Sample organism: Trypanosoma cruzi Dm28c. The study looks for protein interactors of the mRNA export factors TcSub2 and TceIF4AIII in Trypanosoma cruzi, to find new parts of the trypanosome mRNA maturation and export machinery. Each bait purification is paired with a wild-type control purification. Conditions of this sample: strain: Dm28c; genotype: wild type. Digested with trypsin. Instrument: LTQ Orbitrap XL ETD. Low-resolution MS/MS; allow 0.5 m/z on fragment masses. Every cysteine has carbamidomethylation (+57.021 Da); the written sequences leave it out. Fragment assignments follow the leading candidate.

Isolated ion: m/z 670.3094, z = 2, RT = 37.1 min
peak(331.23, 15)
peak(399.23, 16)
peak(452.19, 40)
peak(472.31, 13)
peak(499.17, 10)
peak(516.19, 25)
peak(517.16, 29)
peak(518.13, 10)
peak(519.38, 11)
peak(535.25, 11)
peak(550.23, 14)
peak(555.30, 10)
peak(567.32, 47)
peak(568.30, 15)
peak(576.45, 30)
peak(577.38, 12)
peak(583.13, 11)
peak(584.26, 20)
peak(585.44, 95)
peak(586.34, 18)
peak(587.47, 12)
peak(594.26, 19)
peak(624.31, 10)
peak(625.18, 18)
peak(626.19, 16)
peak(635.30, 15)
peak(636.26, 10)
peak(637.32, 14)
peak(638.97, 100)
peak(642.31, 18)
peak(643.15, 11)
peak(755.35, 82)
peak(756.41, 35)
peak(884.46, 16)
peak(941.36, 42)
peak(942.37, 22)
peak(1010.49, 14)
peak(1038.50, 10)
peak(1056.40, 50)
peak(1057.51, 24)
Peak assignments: 452.19 [y3], 567.32 [y4], 755.35 [y6], 884.46 [y7], 941.36 [y8], 1056.40 [y9], 399.23 [b4], 550.23 [y4-NH3], 637.32 [y5-NH3], 585.44 [y10 2+ or b6], 568.30 [y4 isotope], 756.41 [y6 isotope], 942.37 [y8 isotope], 1057.51 [y9 isotope]
Candidate sequences: {"GLIDGETSDYNR": 0.99}
Modified residues: none; Monoisotopic mass: 1338.6052 Da; Error: -0.7 ppm; Explained intensity: 52%; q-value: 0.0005; Precursor neutral mass: 1338.604 Da